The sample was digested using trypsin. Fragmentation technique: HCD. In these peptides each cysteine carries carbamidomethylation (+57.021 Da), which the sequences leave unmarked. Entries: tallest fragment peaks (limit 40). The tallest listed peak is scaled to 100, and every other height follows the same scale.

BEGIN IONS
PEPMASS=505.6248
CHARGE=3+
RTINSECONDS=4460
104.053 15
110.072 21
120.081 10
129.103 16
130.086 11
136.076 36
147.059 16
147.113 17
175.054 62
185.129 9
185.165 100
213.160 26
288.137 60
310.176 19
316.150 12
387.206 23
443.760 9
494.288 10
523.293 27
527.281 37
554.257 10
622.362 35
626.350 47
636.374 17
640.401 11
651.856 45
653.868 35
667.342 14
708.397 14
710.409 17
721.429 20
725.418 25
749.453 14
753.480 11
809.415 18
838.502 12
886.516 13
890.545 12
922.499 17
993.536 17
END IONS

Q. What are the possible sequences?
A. VLSDLTHLAALAYK (99%)

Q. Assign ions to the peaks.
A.
mz,ion
110.072,Imm-H
129.103,y1-18
130.086,y1-17
136.076,Imm-Y
147.113,y1
185.165,a2
213.160,b2
310.176,y2
316.150,LSD internal
443.760,y8^2
636.374,y6
651.856,y12^2
708.397,y13^2
749.453,y7
886.516,y8

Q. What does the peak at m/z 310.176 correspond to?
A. That peak, m/z 310.176, is y2: the last 2 residues (YK), charge 1+.